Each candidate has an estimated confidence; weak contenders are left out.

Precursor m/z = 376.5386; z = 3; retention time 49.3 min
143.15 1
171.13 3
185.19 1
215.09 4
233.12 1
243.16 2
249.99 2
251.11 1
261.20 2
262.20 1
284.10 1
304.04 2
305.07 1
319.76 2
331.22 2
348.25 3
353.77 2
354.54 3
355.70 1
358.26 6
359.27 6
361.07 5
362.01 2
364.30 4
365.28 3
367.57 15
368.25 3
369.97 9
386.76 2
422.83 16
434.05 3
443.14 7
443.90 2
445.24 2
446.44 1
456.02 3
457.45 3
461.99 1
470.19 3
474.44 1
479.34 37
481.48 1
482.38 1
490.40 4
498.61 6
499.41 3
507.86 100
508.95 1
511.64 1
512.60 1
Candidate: IGLSQMHVSR
Estimated probability: 0.99
PTMs: none; Formula: C47H82N16O14S; Theoretical neutral mass: 1126.5917 Da; Explained intensity: 55%; Cleavages seen: 3 of 9; Source protein: RNA polymerase sigma factor (sigB, A0A0H3K9K0); Position in protein: 232-241
Interpreted peaks: b2 at 171.13, y7++ at 422.83, y8++ at 479.34, y9++ at 507.86

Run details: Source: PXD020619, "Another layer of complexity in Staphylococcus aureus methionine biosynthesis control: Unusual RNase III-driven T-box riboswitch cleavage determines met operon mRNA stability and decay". The sample material stems from Staphylococcus aureus subsp. aureus str. Newman. The digestion used trypsin. Spectra were acquired by CID fragmentation. Expect fragment mass errors of up to 0.5 m/z.